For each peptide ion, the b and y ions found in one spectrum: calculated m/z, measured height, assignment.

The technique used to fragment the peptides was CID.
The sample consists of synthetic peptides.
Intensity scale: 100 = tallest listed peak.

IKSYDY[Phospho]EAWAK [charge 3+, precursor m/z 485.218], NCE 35
(147.113; 3.0) <y1>
(159.094; 3.0) <imm(W)>
(218.150; 9.0) <y2>
(238.137; 3.0) <y4 2+>
(242.186; 7.0) <b2>
(304.158; 8.0) <b5 2+>
(329.218; 2.0) <b3>
(404.229; 37.0) <y3>
(424.173; 5.0) <y6 2+>
(425.673; 13.0) <b6 2+>
(475.266; 60.0) <y4>
(490.194; 1.0) <b7 2+>
(492.282; 1.0) <b4>
(525.713; 13.0) <b8 2+>
(563.218; 3.0) <y8 2+>
(604.309; 28.0) <y5>
(606.734; 20.0) <y9 2+>
(607.309; 27.0) <b5>
(618.752; 6.0) <b9 2+>
(654.271; 5.0) <b10 2+>
(670.782; 100.0) <y10 2+>
(847.339; 9.0) <y6>
(850.338; 10.0) <b6>
(962.366; 5.0) <y7>
(979.381; 6.0) <b7>
(1050.418; 4.0) <b8>

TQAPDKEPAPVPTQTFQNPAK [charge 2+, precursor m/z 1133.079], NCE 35
(398.203; 1.0) <b4>
(429.246; 3.0) <y4>
(513.230; 2.0) <b5>
(557.304; 2.0) <y5>
(641.325; 2.0) <b6>
(704.373; 5.0) <y6>
(748.399; 4.0) <y14 2+>
(770.368; 20.0) <b7>
(805.420; 5.0) <y7>
(854.931; 1.0) <b16 2+>
(867.421; 2.0) <b8>
(876.968; 24.0) <y16 2+>
(918.960; 2.0) <b17 2+>
(933.479; 4.0) <y8>
(934.481; 1.0) <y17 2+>
(938.458; 13.0) <b9>
(975.981; 2.0) <b18 2+>
(983.007; 42.0) <y18 2+>
(1018.526; 24.0) <y19 2+>
(1034.526; 2.0) <y9>
(1035.510; 1.0) <b10>
(1060.026; 2.0) <b20 2+>
(1230.648; 2.0) <y11>
(1231.632; 1.0) <b12>
(1327.700; 41.0) <y12>
(1332.679; 2.0) <b13>
(1398.738; 4.0) <y13>
(1460.738; 2.0) <b14>
(1495.790; 100.0) <y14>
(1561.786; 4.0) <b15>
(1624.833; 15.0) <y15>
(1708.854; 2.0) <b16>
(1752.928; 4.0) <y16>
(1836.913; 5.0) <b17>
(1950.956; 6.0) <b18>
(1965.008; 2.0) <y18>

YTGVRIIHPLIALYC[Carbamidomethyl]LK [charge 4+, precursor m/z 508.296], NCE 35
(260.197; 1.0) <y2>
(265.118; 9.0) <b2>
(292.149; 7.0) <y4 2+>
(346.535; 1.0) <b9 3+>
(348.691; 9.0) <y5 2+>
(384.210; 32.0) <y6 2+>
(420.228; 11.0) <y3>
(421.208; 3.0) <b4>
(421.924; 15.0) <b11 3+>
(440.752; 10.0) <y7 2+>
(445.603; 17.0) <b12 3+>
(447.597; 2.0) <y11 3+>
(470.772; 40.0) <b8 2+>
(483.298; 3.0) <b13 3+>
(485.292; 3.0) <y12 3+>
(519.298; 2.0) <b9 2+>
(537.325; 1.0) <y13 3+>
(545.820; 21.0) <y9 2+>
(570.348; 1.0) <y14 3+>
(575.840; 21.0) <b10 2+>
(577.309; 5.0) <b5>
(583.291; 53.0) <y4>
(589.355; 100.0) <y15 3+>
(623.038; 41.0) <y16 3+>
(632.382; 43.0) <b11 2+>
(667.901; 52.0) <b12 2+>
(696.375; 21.0) <y5>
(724.443; 22.0) <b13 2+>
(767.412; 21.0) <y6>
(803.477; 1.0) <b7>
(805.974; 1.0) <b14 2+>
(880.496; 16.0) <y7>
(940.536; 1.0) <b8>

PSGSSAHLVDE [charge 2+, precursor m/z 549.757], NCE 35
(185.092; 7.0) <b2>
(242.114; 1.0) <b3>
(263.087; 22.0) <y2>
(312.640; 21.0) <b7 2+>
(329.146; 2.0) <b4>
(362.156; 6.0) <y3>
(369.182; 45.0) <b8 2+>
(418.717; 27.0) <b9 2+>
(457.714; 4.0) <y9 2+>
(475.240; 10.0) <y4>
(476.230; 100.0) <b10 2+>
(487.215; 4.0) <b6>
(501.230; 2.0) <y10 2+>
(612.299; 9.0) <y5>
(624.274; 25.0) <b7>
(683.336; 4.0) <y6>
(737.358; 24.0) <b8>
(770.368; 4.0) <y7>
(836.426; 39.0) <b9>
(857.400; 3.0) <y8>
(914.421; 20.0) <y9>
(951.453; 13.0) <b10>
(1001.453; 16.0) <y10>

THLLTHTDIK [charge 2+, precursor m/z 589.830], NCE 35
(239.114; 40.4) <b2>
(260.197; 42.1) <y2>
(352.198; 38.6) <b3>
(375.224; 3.5) <y3>
(460.235; 8.8) <b8 2+>
(465.282; 17.5) <b4>
(476.271; 7.0) <y4>
(516.777; 8.8) <b9 2+>
(539.306; 19.3) <y9 2+>
(566.330; 8.8) <b5>
(613.330; 15.8) <y5>
(703.389; 7.0) <b6>
(714.378; 31.6) <y6>
(804.436; 3.5) <b7>
(827.462; 49.1) <y7>
(919.463; 100.0) <b8>
(940.546; 82.5) <y8>
(1032.547; 19.3) <b9>

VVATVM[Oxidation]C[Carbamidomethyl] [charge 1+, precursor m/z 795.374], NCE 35
(270.181; 1.0) <b3>
(326.084; 100.0) <y2>
(371.229; 7.0) <b4>
(425.152; 28.0) <y3>
(470.297; 25.0) <b5>
(526.200; 36.0) <y4>
(597.237; 55.0) <y5>
(617.333; 33.0) <b6>

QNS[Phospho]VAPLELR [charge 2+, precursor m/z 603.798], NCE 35
(175.119; 2.0) <y1>
(243.109; 3.0) <b2>
(288.203; 16.0) <y2>
(314.195; 1.0) <y5 2+>
(349.713; 2.0) <y6 2+>
(399.248; 1.0) <y7 2+>
(410.107; 6.0) <b3>
(417.246; 8.0) <y3>
(482.747; 8.0) <y8 2+>
(509.176; 11.0) <b4>
(530.330; 5.0) <y4>
(539.768; 3.0) <y9 2+>
(580.213; 15.0) <b5>
(627.382; 100.0) <y5>
(698.420; 66.0) <y6>
(797.488; 7.0) <y7>
(919.392; 2.0) <b8>
(964.486; 4.0) <y8>

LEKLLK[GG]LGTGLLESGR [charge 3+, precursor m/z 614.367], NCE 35
(232.140; 5.0) <y2>
(242.660; 4.0) <b4 2+>
(243.134; 15.0) <b2>
(281.153; 3.0) <y5 2+>
(319.172; 28.0) <y3>
(337.695; 2.0) <y6 2+>
(371.229; 10.0) <b3>
(416.730; 6.0) <y8 2+>
(420.271; 25.0) <b6 2+>
(445.241; 7.0) <y9 2+>
(448.215; 79.0) <y4>
(476.813; 43.0) <b7 2+>
(484.313; 20.0) <b4>
(501.783; 12.0) <y10 2+>
(505.324; 24.0) <b8 2+>
(555.848; 63.0) <b9 2+>
(561.299; 100.0) <y5>
(584.358; 29.0) <b10 2+>
(597.397; 65.0) <b5>
(622.852; 18.0) <y11 2+>
(640.900; 77.0) <b11 2+>
(674.383; 33.0) <y6>
(679.394; 10.0) <y12 2+>
(697.443; 58.0) <b12 2+>
(731.405; 53.0) <y7>
(735.936; 13.0) <y13 2+>
(761.964; 21.0) <b13 2+>
(799.983; 18.0) <y14 2+>
(805.480; 13.0) <b14 2+>
(832.452; 22.0) <y8>
(833.991; 9.0) <b15 2+>
(839.535; 24.0) <b6>
(864.504; 5.0) <y15 2+>
(889.474; 31.0) <y9>
(952.619; 18.0) <b7>
(1002.558; 6.0) <y10>
(1009.640; 6.0) <b8>
(1110.688; 3.0) <b9>
(1167.710; 1.0) <b10>

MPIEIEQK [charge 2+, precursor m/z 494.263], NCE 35
(147.113; 4.0) <y1>
(229.101; 13.0) <b2>
(275.171; 12.0) <y2>
(323.674; 2.0) <y5 2+>
(342.185; 22.0) <b3>
(380.216; 9.0) <y6 2+>
(404.214; 7.0) <y3>
(428.742; 100.0) <y7 2+>
(471.227; 21.0) <b4>
(517.298; 13.0) <y4>
(584.311; 3.0) <b5>
(646.341; 23.0) <y5>
(713.354; 12.0) <b6>
(759.425; 35.0) <y6>
(841.412; 16.0) <b7>
(856.477; 51.0) <y7>

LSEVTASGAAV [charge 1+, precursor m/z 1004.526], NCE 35
(475.251; 2.4) <y6>
(576.299; 4.9) <y7>
(601.319; 7.3) <b6>
(675.367; 2.4) <y8>
(688.351; 7.3) <b7>
(745.373; 7.3) <b8>
(804.410; 2.4) <y9>
(816.410; 61.0) <b9>
(887.447; 100.0) <b10>

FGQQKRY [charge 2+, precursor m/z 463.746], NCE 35
(182.081; 3.0) <y1>
(205.097; 12.0) <b2>
(297.672; 1.0) <y4 2+>
(333.156; 14.0) <b3>
(338.182; 40.0) <y2>
(361.701; 10.0) <y5 2+>
(373.209; 32.0) <b6 2+>
(390.212; 100.0) <y6 2+>
(589.309; 3.0) <b5>
(594.336; 47.0) <y4>
(722.394; 13.0) <y5>
(745.410; 3.0) <b6>
(779.416; 9.0) <y6>